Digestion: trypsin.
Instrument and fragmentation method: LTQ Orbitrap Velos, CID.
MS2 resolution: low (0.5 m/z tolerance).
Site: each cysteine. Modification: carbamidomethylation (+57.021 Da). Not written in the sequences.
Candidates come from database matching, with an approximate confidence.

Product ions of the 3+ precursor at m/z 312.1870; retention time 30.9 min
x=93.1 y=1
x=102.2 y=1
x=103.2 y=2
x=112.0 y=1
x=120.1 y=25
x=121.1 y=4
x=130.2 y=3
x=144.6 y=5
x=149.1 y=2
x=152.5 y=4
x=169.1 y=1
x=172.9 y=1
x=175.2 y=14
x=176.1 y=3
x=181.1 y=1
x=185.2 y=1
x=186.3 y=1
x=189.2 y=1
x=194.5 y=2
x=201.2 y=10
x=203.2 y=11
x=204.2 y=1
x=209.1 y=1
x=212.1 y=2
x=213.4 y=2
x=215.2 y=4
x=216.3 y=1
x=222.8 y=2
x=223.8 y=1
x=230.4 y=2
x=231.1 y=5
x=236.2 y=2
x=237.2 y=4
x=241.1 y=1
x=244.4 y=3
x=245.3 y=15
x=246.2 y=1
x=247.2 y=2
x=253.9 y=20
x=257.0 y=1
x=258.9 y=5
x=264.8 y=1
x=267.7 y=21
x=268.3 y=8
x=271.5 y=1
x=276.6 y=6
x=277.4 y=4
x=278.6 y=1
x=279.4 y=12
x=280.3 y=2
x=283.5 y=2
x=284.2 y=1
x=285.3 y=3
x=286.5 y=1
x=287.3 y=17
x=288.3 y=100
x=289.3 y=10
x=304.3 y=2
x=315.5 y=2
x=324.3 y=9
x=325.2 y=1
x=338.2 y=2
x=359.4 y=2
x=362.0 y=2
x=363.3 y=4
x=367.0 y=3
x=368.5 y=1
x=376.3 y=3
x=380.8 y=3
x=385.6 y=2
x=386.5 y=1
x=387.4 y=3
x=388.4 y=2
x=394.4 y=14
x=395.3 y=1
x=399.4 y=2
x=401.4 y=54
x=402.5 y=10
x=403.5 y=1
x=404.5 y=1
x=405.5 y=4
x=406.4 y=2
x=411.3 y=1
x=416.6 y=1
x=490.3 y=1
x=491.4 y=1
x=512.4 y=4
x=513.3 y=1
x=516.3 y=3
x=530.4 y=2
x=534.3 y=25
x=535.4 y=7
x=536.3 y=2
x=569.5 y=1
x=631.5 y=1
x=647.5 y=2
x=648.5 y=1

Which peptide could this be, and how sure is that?
1. FRTELLR (very high, 99%)

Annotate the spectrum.
288.3 y2+, 401.4 y3+, 534.3 b4+, 120.1 imm(F), 267.7 b4++, 287.3 b2-NH3+, 394.4 y6++, 175.2 y1+, 203.2 b3++, 402.5 y3+ 13C, 201.2 y3++, 324.3 b5++, 535.4 b4+ 13C, 512.4 y4-H2O+, 387.4 b3-H2O+, 516.3 b4-H2O+, 380.8 b6++, 304.3 b2+, 647.5 b5+, 530.4 y4+, 513.3 y4-H2O+ 13C